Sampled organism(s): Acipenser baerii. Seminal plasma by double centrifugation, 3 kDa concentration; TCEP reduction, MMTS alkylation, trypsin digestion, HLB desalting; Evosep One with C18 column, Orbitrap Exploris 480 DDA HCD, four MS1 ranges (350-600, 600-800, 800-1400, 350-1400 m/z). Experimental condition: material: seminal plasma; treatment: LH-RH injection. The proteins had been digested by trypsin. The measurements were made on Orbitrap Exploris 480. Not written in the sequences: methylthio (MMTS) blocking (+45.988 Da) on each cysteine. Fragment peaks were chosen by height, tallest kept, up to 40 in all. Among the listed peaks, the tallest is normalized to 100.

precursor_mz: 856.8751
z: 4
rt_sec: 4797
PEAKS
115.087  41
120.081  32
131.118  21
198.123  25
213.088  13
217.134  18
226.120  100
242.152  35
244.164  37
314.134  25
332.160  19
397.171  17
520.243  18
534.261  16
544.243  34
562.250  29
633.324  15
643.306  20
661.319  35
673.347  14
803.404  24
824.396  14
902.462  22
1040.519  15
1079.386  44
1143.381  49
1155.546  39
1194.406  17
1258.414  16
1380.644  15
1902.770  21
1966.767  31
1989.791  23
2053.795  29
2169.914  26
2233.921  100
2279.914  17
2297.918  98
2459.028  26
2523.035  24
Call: IQPDTTFVPQPFSPDMFHLDPDMCDMEPK - very likely, 90%
PTMs: only the fixed ones
Molecular formula: C151H222N34O47S5
Monoisotopic mass: 3423.4630 Da
Precursor mass error: +2.4 ppm
Backbone bonds with an ion: 7 of 28
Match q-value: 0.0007
Residues the ladder does not order: I1-Q2, P3-F7, P9-Q10, P11-F12, P14-E27, P28-K29
Fragment annotation:
- 2297.918: y19
- 244.164: y2
- 661.319: int. PDTTFV
- 242.152: b2
- 544.243: int. PFSPD
- 120.081: F immonium
- 1966.767: y16
- 2053.795: y17
- 314.134: int. PDT
- 803.404: b7
- 2523.035: y21
- 902.462: b8
- 332.160: int. PFS
- 2279.914: y19-H2O